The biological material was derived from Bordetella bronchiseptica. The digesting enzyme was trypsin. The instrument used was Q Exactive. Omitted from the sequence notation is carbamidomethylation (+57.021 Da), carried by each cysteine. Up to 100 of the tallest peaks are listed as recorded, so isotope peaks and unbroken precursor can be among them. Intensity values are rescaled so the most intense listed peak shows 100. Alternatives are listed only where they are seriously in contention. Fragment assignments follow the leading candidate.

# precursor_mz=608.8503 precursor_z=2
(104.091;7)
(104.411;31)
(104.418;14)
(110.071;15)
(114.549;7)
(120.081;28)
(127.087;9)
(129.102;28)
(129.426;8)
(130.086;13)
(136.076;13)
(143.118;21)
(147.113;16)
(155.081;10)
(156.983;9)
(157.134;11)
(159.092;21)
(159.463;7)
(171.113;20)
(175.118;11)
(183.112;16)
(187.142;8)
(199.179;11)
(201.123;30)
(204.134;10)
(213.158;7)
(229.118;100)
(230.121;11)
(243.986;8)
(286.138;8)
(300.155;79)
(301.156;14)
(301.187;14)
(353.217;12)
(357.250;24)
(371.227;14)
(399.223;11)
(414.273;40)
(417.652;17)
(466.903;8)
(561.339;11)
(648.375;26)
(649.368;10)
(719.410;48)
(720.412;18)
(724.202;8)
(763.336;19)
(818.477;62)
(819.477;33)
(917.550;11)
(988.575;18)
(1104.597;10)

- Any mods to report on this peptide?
  No modifications to list.

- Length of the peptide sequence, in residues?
  Its length is 12 residues.

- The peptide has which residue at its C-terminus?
  That is lysine (K).

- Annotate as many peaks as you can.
  m/z 120.081: imm F
m/z 127.087: int GP-CO
m/z 129.102: y1-H2O
m/z 130.086: y1-NH3
m/z 143.118: int AV-CO
m/z 147.113: y1
m/z 155.081: int GP
m/z 171.113: int AV
m/z 201.123: a2
m/z 229.118: b2
m/z 230.121: b2 iso1
m/z 286.138: int DAV
m/z 300.155: b3
m/z 301.156: b3 iso1
m/z 357.250: y3
m/z 371.227: a4
m/z 399.223: b4
m/z 414.273: y4
m/z 561.339: y5
m/z 648.375: y6
m/z 719.410: y7
m/z 720.412: y7 iso1
m/z 818.477: y8
m/z 819.477: y8 iso1
m/z 917.550: y9
m/z 988.575: y10

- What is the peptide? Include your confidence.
  LDAVVASFGPLK - almost certain, 99%

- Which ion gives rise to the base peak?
  What appears at m/z 229.118 is b2, namely the first 2 residues (LD), charge 1+.

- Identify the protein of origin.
  ABC transporter, solute-binding protein (L490_2762, A0ABR4RJH4), residues 311 to 322.